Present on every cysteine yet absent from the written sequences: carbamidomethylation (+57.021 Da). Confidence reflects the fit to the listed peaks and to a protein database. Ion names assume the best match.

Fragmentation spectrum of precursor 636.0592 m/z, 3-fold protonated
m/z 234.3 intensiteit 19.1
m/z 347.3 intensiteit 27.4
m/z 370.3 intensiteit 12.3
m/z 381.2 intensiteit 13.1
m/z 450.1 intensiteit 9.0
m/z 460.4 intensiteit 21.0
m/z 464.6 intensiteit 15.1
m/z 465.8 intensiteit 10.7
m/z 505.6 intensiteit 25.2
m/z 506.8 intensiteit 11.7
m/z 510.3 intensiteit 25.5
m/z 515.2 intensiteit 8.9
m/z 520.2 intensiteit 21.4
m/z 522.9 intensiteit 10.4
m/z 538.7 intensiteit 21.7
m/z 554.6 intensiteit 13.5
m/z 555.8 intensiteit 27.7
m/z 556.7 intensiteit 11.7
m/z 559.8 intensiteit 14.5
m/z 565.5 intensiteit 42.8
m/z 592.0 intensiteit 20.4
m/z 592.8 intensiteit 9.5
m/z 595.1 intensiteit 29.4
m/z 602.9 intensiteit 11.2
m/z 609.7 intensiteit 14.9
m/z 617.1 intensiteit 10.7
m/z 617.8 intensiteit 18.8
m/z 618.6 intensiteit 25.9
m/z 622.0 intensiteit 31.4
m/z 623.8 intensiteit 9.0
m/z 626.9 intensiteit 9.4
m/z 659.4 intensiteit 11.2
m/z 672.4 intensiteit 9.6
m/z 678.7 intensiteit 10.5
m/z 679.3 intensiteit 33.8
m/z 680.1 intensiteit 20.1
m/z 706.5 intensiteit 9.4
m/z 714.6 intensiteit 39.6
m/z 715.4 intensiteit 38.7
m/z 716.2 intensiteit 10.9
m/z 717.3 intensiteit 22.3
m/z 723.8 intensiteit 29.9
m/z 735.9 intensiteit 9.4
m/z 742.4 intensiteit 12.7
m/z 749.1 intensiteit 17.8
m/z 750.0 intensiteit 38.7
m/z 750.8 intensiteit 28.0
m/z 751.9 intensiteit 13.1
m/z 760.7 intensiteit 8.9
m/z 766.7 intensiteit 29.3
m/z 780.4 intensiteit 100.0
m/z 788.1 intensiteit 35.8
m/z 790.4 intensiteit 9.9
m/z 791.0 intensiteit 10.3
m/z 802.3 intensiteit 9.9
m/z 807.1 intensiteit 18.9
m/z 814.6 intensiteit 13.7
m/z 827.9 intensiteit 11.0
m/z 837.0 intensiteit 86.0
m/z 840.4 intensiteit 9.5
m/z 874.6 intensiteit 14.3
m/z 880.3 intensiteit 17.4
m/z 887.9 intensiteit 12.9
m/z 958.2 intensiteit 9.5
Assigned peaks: {"y2 or b5²⁺": 234.3, "y3": 347.3, "b4": 370.3, "y4": 460.4, "b12²⁺": 559.8, "b14²⁺": 659.4, "y6": 717.3, "b16²⁺": 780.4, "b17²⁺": 837.0}
Peptide call: KGAIPALPTVAVAQELISK (prob. 99%)
Mods: none
Formula: C87H152N22O25
Explained intensity: 24%
Bond coverage: 7 of 18
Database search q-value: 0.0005
Order not fixed by the main ion series: K1-I4, P5-V12, S18-K19

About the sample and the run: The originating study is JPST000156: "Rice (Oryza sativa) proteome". Organism: Oryza sativa. The sample: material: undifferentiated cultured cells; extract: tryptic digest; fraction: IEF fraction 5. enzyme=trypsin. Instrument of acquisition: LTQ Orbitrap. Low-resolution MS/MS; allow 0.5 m/z on fragment masses.